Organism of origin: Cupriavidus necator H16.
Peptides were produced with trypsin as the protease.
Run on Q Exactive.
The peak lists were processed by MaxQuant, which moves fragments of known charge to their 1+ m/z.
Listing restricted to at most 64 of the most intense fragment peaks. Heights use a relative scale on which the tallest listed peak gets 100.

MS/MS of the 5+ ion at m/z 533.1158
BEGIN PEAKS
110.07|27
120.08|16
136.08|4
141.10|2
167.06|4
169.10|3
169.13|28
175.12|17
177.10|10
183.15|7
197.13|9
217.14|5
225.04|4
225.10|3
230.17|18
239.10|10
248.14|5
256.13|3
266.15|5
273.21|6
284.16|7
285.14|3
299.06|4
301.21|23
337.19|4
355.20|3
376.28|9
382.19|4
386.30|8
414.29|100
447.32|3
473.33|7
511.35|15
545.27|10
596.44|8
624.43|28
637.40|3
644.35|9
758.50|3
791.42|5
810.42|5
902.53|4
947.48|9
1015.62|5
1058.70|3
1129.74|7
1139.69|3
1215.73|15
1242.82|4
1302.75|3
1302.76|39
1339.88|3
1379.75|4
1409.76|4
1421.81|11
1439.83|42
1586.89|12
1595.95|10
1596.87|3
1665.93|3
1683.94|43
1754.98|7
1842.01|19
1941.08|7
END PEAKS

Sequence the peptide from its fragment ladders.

Precursor record: m/z 533.1158 | charge 5+ | neutral mass 2660.543 Da.

The y series goes from the C-terminus, and its starting value is water plus a proton (19.018):
y1 175.12: +156.10 = R
y 545.27: +370.15 = an unassigned stretch
y 902.53: +357.26 = K(+229.16)
y 1015.62: +113.09 = L/I
y 1215.73: +200.11 = possibly L/I + S, or T + V (order not shown)
y 1302.75: +87.02 = S
y 1439.83: +137.08 = H
y 1586.89: +147.06 = F
y 1683.94: +97.05 = P
y 1754.98: +71.04 = A
y 1842.01: +87.03 = S
y 1941.08: +99.07 = V
Beyond the last y ion, up to the whole peptide (MH+): 720.47 = an unassigned stretch

Stepping through the b ions from the N-terminus, beginning from a proton (1.007):
b1 301.21: +300.20 = A with the terminal +229.16
b2 414.29: +113.08 = L/I
b3 511.35: +97.06 = P
b4 624.43: +113.08 = L/I

Between the cleavages of b 624.43 and y 1941.08, by the precursor mass: 97.05 = P

Together the steps give (tmt)-ALPLPVSAPFHS[200.11]LK(tmt)[370.15]R, with each open stretch written as its mass. Read L as L or I.

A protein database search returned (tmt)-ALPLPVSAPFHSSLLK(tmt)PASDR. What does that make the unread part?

Gap 200.11 -> SL (200.116)
Gap 370.15 -> PASD (370.149)
Calculated mass 2660.542 Da; observed 2660.543 Da.

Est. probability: 99%
Fragment matches: b2+ at 414.29 | y13+ at 1683.94 | y11+ at 1439.83 | b4+ at 624.43 | internal-PV-CO at 169.13 | imm. H at 110.07 | b1+ at 301.21 | y15+ at 1842.01 | whole tag at 230.17 | y1+ at 175.12 | imm. F at 120.08 | y9+ at 1215.73 | b3+ at 511.35 | y12+ at 1586.89 | y11-H2O+ at 1421.81 | y5+ at 545.27 | internal-PV at 197.13 | a2+ at 386.30 | a4+ at 596.44 | y16+ at 1941.08 | y14+ at 1754.98 | internal-PVS at 284.16 | a1+ at 273.21 | y7+ at 1015.62 | internal-PVS-H2O at 266.15 | y6+ at 902.53 | internal-PFH at 382.19 | internal-HS at 225.10 | y13-H2O+ at 1665.93 | internal-AP at 169.10 | y10+ at 1302.75 | internal-FH at 285.14 | internal-PVSA at 355.20 | internal-AP-CO at 141.10